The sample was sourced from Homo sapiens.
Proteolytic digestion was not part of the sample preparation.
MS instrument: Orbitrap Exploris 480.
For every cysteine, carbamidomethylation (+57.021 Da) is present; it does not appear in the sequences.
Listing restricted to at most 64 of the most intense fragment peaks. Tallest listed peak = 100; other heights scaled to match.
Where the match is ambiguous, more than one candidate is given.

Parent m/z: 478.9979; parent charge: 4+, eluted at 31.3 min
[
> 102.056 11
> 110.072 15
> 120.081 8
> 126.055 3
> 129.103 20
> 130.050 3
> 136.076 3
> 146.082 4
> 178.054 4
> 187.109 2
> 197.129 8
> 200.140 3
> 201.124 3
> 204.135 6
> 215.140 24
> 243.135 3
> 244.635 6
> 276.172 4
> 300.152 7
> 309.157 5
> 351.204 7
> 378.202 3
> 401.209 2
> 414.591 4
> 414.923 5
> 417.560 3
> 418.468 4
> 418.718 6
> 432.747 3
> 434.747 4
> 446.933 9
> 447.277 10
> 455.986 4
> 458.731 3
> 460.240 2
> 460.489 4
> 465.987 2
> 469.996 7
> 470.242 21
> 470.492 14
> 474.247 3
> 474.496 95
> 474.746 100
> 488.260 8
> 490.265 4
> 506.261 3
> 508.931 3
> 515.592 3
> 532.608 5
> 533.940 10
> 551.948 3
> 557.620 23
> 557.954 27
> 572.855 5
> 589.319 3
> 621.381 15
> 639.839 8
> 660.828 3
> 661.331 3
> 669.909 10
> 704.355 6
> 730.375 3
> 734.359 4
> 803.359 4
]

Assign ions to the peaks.
mz,ion
204.135,y2
351.204,y3
488.260,y4
244.635,y4^2
309.157,y5^2
458.731,y8^2
533.940,y13^3
557.620,y14^3
418.468,y14^4
243.135,b2
187.109,y2-NH3
300.152,y5-H2O^2
589.319,b5-H2O
432.747,b7-H2O^2
490.265,b8-H2O^2
639.839,b11-H2O^2
704.355,b12-H2O^2
102.056,a1
215.140,a2
474.496,parent-H2O^4
474.746,parent-NH3^4
276.172,int FK
110.072,immonium H
120.081,immonium F
418.718,y14^4 isotope
557.954,y14^3 isotope

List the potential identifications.
EIAHRFKDLGEEHFKG [99%]